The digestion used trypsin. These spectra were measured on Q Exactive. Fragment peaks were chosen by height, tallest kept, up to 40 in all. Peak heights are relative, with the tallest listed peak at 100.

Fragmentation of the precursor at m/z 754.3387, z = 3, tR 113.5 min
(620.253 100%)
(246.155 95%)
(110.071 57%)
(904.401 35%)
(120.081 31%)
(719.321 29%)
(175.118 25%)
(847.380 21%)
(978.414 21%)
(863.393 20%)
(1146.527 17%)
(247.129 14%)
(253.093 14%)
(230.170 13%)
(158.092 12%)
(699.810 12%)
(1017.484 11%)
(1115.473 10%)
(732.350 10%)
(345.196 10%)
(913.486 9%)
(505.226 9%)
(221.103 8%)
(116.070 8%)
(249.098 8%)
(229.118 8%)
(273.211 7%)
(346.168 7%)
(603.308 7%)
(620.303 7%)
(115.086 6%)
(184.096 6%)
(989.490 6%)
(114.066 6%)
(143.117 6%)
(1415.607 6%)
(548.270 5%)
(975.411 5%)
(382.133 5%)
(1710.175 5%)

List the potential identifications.
[TMT6plex]-DC[Carbamidomethyl]DVQGLEHDMEEIN[Deamidated]AR
Confidence: confident

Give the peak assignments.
{"b3": 620.253, "y2": 246.155, "H immonium": 110.071, "b6": 904.401, "b4": 719.321, "y1": 175.118, "b5": 847.380, "y8": 978.414, "y7": 863.393, "b8": 1146.527, "internal-HD": 253.093, "intact tag": 230.170, "y1-NH3": 158.092, "b10++": 699.810, "b7": 1017.484, "y9": 1115.473, "y6": 732.350, "b1": 345.196, "b2": 505.226, "internal-IN[Deamidated]": 229.118, "y5": 603.308, "a7": 989.490, "internal-EHD": 382.133}

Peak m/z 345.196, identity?
The ion observed at m/z 345.196 is b1. It represents the first residue (D), charge 1+.